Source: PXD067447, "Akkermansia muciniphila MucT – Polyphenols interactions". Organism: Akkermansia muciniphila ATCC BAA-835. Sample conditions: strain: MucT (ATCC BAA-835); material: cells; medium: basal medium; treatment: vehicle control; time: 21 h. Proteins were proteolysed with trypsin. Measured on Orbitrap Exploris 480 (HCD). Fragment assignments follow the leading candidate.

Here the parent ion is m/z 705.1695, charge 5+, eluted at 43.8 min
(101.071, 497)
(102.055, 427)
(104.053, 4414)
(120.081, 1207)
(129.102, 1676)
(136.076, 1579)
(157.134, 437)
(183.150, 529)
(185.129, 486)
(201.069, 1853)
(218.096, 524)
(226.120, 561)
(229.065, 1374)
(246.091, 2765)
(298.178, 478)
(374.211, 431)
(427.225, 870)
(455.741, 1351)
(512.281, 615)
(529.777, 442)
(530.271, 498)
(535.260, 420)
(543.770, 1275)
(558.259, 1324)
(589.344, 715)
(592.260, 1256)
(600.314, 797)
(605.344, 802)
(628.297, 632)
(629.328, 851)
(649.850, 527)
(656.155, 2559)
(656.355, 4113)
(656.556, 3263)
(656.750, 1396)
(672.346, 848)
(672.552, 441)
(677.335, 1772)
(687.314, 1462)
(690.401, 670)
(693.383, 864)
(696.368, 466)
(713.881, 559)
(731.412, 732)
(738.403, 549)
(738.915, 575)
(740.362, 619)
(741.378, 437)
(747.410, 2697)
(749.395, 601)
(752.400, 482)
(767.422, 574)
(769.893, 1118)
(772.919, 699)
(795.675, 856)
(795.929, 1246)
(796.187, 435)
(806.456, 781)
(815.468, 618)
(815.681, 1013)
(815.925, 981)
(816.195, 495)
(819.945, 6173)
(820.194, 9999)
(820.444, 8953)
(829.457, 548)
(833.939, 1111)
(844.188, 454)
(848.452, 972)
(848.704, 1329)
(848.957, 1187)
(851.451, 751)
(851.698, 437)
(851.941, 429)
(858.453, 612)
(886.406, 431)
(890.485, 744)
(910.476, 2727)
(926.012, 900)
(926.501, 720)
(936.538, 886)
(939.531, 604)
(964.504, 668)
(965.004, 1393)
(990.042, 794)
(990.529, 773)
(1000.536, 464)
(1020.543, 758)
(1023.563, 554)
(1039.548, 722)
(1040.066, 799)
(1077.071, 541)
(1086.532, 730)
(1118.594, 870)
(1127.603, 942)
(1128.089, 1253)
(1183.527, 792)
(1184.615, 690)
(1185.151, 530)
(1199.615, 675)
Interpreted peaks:
104.053  M immonium
656.355  y30 5+ isotope
656.556  y30 5+ 2nd isotope
246.091  b2
910.476  y8
747.410  y7
656.155  y30 5+
136.076  Y immonium
656.750  y30 5+ 3rd isotope
229.065  b2-NH3
455.741  y8 2+
120.081  F immonium
769.893  y14 2+
833.939  y15 2+
926.012  y17 2+
693.383  y19 3+
990.042  y18 2+
890.485  y16 2+
589.344  y5
1199.615  b22 2+
690.401  y6
512.281  y9 2+
1023.563  y9
218.096  a2
101.071  Q immonium
741.378  y13 2+
374.211  y7 2+
102.055  E immonium
Proposed peptide: MNPNDGRVVSNFIVQALKGEDITIYGTGKQTR, probability 0.90
PTMs: none
Formula: C152H249N45O49S
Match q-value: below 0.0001
From protein: UDP-glucuronate decarboxylase (Amuc_1726, B2UMI8)
Taxon: Akkermansia muciniphila
Precursor neutral mass: 3520.811 Da
Order not fixed by the main ion series: M1-N2, P3-I13, E20-I22, G28-R32